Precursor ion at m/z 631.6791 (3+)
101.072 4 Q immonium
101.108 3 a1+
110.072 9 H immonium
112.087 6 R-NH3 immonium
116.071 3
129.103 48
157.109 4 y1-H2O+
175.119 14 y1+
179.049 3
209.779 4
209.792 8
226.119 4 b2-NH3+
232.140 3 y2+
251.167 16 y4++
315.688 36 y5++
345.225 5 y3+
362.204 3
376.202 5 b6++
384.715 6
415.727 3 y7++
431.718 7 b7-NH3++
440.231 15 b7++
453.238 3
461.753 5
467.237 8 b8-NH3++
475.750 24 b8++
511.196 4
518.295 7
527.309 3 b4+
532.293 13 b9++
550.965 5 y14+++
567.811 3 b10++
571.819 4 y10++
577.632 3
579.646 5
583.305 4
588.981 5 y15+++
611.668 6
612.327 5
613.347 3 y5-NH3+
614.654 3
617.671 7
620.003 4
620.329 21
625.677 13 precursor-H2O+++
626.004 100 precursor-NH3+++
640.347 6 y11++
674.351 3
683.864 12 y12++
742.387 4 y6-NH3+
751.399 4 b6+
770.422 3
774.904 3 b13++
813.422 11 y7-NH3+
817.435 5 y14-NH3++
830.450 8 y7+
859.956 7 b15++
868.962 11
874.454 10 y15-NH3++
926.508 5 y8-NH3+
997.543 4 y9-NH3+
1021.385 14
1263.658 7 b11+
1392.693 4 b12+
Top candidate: KNQRSHQAIAEERIGR
Conf.: 0.99
Close rivals: -
Mods: none
Elemental formula: C77H133N31O25
Calculated monoisotopic mass: 1892.0089 Da
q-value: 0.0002

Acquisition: The sample material stems from Macrostomum lignano. Recorded for this sample: strain: DV1; material: tail tissue; extract: deglycosylated. Enzyme used for proteolysis: Lys-N. Spectra from Q Exactive, fragmentation method HCD.